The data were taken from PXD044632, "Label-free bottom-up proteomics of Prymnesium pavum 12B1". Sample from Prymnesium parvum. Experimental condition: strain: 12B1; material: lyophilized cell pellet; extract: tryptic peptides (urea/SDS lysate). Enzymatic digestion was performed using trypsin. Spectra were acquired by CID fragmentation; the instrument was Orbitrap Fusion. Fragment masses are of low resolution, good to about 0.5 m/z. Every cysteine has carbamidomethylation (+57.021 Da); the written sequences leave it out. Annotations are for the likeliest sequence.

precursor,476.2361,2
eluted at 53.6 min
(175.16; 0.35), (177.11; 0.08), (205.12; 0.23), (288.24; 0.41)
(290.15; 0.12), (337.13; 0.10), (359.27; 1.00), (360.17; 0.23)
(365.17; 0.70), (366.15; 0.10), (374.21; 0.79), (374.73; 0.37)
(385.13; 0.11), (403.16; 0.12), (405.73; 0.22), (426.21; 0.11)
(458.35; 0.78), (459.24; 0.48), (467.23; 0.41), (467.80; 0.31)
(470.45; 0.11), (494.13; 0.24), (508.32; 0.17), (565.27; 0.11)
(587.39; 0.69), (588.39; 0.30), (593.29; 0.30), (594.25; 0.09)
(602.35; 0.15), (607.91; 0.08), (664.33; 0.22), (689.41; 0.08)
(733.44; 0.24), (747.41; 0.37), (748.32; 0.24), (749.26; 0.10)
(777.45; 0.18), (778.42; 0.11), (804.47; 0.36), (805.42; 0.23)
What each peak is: 175.16: y1 +R, 288.24: y2 +L, 359.27: y3 +A, 458.35: y4 +V, 587.39: y5 +E, 747.41: y6 +C, 374.21: y6^2, 804.47: y7 +G, 205.12: b2 +FG, 365.17: b3 +C, 494.13: b4 +E, 593.29: b5 +V, 664.33: b6 +A, 777.45: b7 +L, 177.11: a2, 337.13: a3, 565.27: a5, 467.23: parent-H2O^2, 360.17: y3 iso1, 366.15: b3 iso1, 588.39: y5 iso1, 594.25: b5 iso1, 778.42: b7 iso1, 805.42: y7 iso1
Sequence: FGCEVALR
Confidence in the match: almost certain, 99%
Close rivals: n/a
PTMs: only the fixed ones; Chemical formula: C41H66N12O12S; Monoisotopic mass: 950.4644 Da; Intensity explained: 74%; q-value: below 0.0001; Protein match: Uncharacterized protein (AB1Y20_004801, A0AB34IXJ8); Location: 108-115; Protein's organism: Prymnesium parvum; Neutral mass: 950.458 Da; Order taken from the database: none